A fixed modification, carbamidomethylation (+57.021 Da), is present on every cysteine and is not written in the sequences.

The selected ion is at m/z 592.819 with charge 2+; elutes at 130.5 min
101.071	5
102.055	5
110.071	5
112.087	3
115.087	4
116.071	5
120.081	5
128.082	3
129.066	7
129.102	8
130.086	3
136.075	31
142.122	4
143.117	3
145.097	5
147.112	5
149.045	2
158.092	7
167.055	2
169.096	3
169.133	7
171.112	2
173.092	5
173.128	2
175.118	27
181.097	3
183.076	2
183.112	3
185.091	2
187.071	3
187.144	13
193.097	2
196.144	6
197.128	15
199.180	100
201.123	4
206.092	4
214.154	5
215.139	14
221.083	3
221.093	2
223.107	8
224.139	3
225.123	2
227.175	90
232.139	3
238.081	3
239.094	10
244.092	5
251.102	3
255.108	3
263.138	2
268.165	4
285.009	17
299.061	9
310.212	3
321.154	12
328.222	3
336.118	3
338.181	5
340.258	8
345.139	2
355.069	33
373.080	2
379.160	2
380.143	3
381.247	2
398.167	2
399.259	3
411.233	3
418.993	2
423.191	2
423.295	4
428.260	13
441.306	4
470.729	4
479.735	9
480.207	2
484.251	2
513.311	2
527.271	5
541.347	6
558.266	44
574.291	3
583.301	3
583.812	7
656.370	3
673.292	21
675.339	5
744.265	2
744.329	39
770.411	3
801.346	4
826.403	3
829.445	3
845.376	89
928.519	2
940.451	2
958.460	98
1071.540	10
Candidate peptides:
#1 ILITADGYYR, probability 99%
Elemental formula: C55H85N13O16 | Share of listed intensity explained: 71% | Cleavages seen: 8 of 9 | Protein match: Acetyl-coenzyme A synthetase (Bma-acs-19, A0A1P6BVP6)
Ion assignments: 175.118 -> y1; 338.181 -> y2; 558.266 -> y4; 673.292 -> y5; 744.329 -> y6; 845.376 -> y7; 423.191 -> y7^2; 958.460 -> y8; 479.735 -> y8^2; 1071.540 -> y9; 227.175 -> b2; 340.258 -> b3; 441.306 -> b4; 158.092 -> y1-17; 321.154 -> y2-17; 940.451 -> y8-18; 470.729 -> y8-18^2; 527.271 -> y9-18^2; 423.295 -> b4-18; 829.445 -> b8-18; 199.180 -> a2; 583.812 -> p-18^2; 145.097 -> int TA-28; 173.092 -> int TA; 187.071 -> int AD; 187.144 -> int IT-28; 193.097 -> int GY-28; 197.128 -> int IT-18; 215.139 -> int IT; 221.093 -> int GY; 244.092 -> int ADG; 310.212 -> int LIT-18; 328.222 -> int LIT; 336.118 -> int DGY; 345.139 -> int TADG; 399.259 -> int LITA; 112.087 -> imm(R-17); 136.075 -> imm(Y)

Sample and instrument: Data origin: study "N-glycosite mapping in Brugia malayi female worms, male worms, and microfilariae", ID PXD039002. Sample origin: Brugia malayi. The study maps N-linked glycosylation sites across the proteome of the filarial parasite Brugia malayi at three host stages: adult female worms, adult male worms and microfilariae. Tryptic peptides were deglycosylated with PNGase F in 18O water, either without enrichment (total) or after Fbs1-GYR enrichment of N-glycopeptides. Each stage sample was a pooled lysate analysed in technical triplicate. Recorded for this sample: material: whole worms; time: adult male; treatment: PNGase F deglycosylation in 18O water; extract: total tryptic peptides (no enrichment). The protease here was trypsin. The instrument in this experiment was Q Exactive.